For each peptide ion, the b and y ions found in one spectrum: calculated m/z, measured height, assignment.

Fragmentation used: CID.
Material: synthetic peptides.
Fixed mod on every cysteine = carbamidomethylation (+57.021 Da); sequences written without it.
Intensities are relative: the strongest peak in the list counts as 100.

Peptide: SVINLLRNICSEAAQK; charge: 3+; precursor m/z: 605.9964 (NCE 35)
(187.108,4) b2
(209.126,1) y4 2+
(275.171,2) y2
(300.192,4) b3
(317.164,1) y6 2+
(346.208,5) y3
(397.179,10) y7 2+
(398.756,6) b7 2+
(414.235,4) b4
(417.246,7) y4
(453.721,8) y8 2+
(455.777,19) b8 2+
(510.743,9) y9 2+
(512.319,30) b9 2+
(527.319,36) b5
(546.288,8) y5
(588.793,20) y10 2+
(592.334,36) b10 2+
(633.320,39) y6
(635.850,7) b11 2+
(640.403,4) b6
(645.335,56) y11 2+
(700.372,7) b12 2+
(701.877,15) y12 2+
(735.890,14) b13 2+
(758.899,53) y13 2+
(771.409,15) b14 2+
(793.351,80) y7
(796.504,6) b7
(815.441,100) y14 2+
(864.975,1) y15 2+
(906.435,5) y8
(910.547,20) b8
(1020.478,4) y9
(1023.631,11) b9
(1183.662,1) b10
(1270.694,1) b11
(1399.736,1) b12
(1541.810,1) b14

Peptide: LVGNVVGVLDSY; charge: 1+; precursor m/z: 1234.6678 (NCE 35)
(384.140,2) y3
(384.224,2) b4
(483.293,10) b5
(497.224,3) y4
(582.361,27) b6
(596.293,4) y5
(639.382,15) b7
(653.314,23) y6
(738.451,72) b8
(752.383,67) y7
(851.451,78) y8
(851.535,78) b9
(965.494,7) y9
(966.562,92) b10
(1022.515,44) y10
(1053.594,100) b11
(1121.584,2) y11

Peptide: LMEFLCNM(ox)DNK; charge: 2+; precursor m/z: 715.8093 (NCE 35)
(245.132,13) b2
(261.156,12) y2
(319.134,1) y5 2+
(374.174,20) b3
(376.183,7) y3
(399.149,2) y6 2+
(455.691,6) y7 2+
(521.243,22) b4
(523.218,9) y4
(529.226,3) y8 2+
(593.747,26) y9 2+
(634.327,31) b5
(637.261,39) y5
(659.267,11) y10 2+
(794.358,22) b6
(797.292,100) y6
(908.400,4) b7
(910.376,52) y7
(1055.436,8) b8
(1057.444,55) y8
(1170.463,15) b9
(1186.487,45) y9
(1284.506,6) b10
(1317.527,1) y10